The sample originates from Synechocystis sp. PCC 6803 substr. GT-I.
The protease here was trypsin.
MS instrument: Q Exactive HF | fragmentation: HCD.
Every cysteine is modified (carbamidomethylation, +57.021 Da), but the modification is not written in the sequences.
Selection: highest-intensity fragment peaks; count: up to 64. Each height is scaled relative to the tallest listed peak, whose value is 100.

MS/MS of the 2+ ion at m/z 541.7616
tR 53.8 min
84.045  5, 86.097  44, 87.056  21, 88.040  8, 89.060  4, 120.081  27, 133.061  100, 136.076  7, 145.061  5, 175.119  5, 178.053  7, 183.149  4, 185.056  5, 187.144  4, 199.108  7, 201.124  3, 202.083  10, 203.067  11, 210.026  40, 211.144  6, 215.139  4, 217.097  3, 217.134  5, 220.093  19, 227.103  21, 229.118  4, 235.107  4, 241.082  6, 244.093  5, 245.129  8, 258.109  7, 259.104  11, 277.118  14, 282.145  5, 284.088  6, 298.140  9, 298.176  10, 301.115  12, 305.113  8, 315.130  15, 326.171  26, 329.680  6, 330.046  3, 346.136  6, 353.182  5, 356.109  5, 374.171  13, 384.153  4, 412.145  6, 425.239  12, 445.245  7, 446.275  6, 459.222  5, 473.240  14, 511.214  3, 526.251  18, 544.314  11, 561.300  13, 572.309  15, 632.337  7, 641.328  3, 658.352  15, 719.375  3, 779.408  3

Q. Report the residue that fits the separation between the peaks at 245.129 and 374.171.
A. The spacing of 129.042 matches glutamate (E), whose residue mass is 129.043.

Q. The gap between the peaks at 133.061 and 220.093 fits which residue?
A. They sit 87.032 apart, and that matches serine (S) (residue mass 87.032).

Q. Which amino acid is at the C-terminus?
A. Asparagine, written N.

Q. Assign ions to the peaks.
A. y(1)+ +N (133.061); y(2)+ +S (220.093); y(3)+ +G (277.118); y(5)+ +FS (511.214); b(2)+ +FP (245.129); b(3)+ +E (374.171); b(4)+ +V (473.240); b(5)+ +V (572.309); b(6)+ +F (719.375); y(2)-H2O+ (202.083); y(2)-NH3+ (203.067); y(3)-H2O+ (259.104); y(4)-H2O+ (346.136); a(2)+ (217.134); a(4)+ (445.245); a(5)+ (544.314); int. PEV (326.171); int. PEVV (425.239); E-H2O immonium (84.045); N immonium (87.056); F immonium (120.081)

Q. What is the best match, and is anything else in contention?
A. FPEVVFSGSN (0.99)

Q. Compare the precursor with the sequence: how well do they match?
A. Theoretical m/z 541.7613; mass error +0.6 ppm.

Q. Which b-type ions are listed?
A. b2, b3, b4, b5 and b6.

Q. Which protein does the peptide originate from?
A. Probable small ribosomal subunit protein cS23 (slr0923, Q55385), residues 103 to 112.